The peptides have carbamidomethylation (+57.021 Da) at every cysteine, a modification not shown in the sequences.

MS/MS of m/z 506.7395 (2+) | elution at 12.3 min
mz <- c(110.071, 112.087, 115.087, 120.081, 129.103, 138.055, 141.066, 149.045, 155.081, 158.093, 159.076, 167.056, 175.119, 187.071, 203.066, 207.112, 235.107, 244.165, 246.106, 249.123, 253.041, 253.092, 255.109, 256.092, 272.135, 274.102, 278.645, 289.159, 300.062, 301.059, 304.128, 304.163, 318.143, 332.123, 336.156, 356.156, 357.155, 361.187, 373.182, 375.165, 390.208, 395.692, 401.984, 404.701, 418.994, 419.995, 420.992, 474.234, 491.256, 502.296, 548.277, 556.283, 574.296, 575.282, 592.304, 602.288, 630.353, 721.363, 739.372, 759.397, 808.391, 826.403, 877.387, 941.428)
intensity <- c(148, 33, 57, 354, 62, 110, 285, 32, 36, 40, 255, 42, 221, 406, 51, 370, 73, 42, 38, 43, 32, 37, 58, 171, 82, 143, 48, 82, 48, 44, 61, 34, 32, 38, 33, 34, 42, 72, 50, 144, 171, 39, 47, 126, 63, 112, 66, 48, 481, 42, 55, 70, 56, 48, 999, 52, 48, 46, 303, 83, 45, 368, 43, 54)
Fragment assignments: 112.087 R-NH3 immonium, 120.081 F immonium, 158.093 y1-NH3, 159.076 a2, 175.119 y1, 187.071 b2, 203.066 DS internal, 207.112 SF-CO internal, 235.107 SF internal, 246.106 a3, 249.123 FT internal, 256.092 b3-H2O, 272.135 y2-NH3, 274.102 b3, 289.159 y2, 318.143 SFT-H2O internal, 336.156 SFT internal, 361.187 y6-H2O²⁺, 373.182 y3-NH3, 390.208 y3, 404.701 y7-H2O²⁺, 474.234 y4-NH3, 491.256 y4, 574.296 y5-H2O, 575.282 y5-NH3, 592.304 y5, 721.363 y6-H2O, 739.372 y6, 808.391 y7-H2O, 826.403 y7, 941.428 y8
ID: ADSFTTTNR
Confidence: 0.99
Calculated monoisotopic mass: 1011.4621 Da
Precursor mass error: +2.3 ppm
Measured neutral mass: 1011.464 Da
Residues the ladder does not order: none

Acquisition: Enzymatic digestion was performed using trypsin. The instrument was Q Exactive, and the fragmentation method was HCD.